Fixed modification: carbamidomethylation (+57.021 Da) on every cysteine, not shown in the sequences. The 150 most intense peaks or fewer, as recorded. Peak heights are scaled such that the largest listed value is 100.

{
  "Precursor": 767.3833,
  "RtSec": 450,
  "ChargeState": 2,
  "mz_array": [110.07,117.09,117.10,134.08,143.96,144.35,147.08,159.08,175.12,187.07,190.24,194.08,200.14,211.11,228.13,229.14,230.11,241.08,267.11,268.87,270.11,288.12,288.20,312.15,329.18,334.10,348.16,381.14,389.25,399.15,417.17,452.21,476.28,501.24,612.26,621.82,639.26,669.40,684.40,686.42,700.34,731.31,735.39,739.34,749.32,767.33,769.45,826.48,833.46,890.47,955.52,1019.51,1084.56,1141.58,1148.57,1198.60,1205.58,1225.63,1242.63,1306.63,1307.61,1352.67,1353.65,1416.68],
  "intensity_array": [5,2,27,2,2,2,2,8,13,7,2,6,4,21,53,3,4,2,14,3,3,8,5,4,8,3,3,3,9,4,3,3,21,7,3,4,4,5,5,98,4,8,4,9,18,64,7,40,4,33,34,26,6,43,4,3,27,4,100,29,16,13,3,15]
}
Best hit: VQTGEEGM[+15.9949]PLSTIR (almost certain, 99%)
Modifications: oxidation on M8
Chemical formula: C63H108N18O24S
Monoisotopic mass: 1532.7505 Da
Mass error: +1.0 ppm
Matched intensity: 71%
Measured neutral mass: 1532.752 Da
Residues whose order the peaks leave open: V1-Q2, G4-E5, P9-L10
Assignments:
159.08 → internal TG
175.12 → y1
187.07 → internal GE
200.14 → a2
211.11 → b2-NH3
228.13 → b2
229.14 → b2 isotope
230.11 → internal QT
270.11 → internal TGE-H2O
288.12 → internal TGE
288.20 → y2
312.15 → b3-NH3
329.18 → b3
334.10 → internal EGM[+15.9949]
389.25 → y3
476.28 → y4
669.40 → y6-NH3
686.42 → y6
769.45 → y7-CH4SO
826.48 → y8-CH4SO
833.46 → y7
890.47 → y8
955.52 → y9-CH4SO
1019.51 → y9
1084.56 → y10-CH4SO
1141.58 → y11-CH4SO
1205.58 → y11
1242.63 → y12-CH4SO
1306.63 → y12
1416.68 → y13-H2O

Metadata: For digestion, trypsin was used. The measurements were made on Orbitrap Fusion Lumos.